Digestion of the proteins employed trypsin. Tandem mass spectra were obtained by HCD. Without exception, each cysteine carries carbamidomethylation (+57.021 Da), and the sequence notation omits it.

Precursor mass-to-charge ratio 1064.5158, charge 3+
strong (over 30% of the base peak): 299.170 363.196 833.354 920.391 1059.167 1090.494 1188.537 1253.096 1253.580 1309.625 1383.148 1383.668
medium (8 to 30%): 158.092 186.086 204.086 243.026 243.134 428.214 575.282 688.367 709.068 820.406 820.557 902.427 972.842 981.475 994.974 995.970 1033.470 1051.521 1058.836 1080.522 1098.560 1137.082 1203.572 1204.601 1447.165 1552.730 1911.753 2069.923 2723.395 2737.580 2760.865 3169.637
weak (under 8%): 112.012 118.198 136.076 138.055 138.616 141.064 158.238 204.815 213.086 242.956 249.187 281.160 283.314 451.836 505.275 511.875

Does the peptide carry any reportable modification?
None.

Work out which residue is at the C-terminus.
Arginine, symbol R.

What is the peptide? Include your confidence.
NALEFIKSQSRSYDYWLGLSPEEDSTR
ID confidence: high, 99%

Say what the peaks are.
363.20 (y3), 833.35 (y7), 920.39 (y8), 1033.47 (y9), 1090.49 (y10), 1203.57 (y11), 1552.73 (y13), 1188.54 (y20++), 1447.17 (y24++), 186.09 (b2), 299.17 (b3), 428.21 (b4), 575.28 (b5), 688.37 (b6), 820.41 (b14++), 994.97 (b16++), 1051.52 (b17++), 281.16 (b3-H2O), 158.09 (a2), 1058.84 (p-NH3+++), 243.13 (int. LE), 136.08 (imm. Y), 1059.17 (p-NH3+++ M+1)

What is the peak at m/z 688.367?
The peak at m/z 688.367 is b6: the first 6 residues (NALEFI), charge 1+.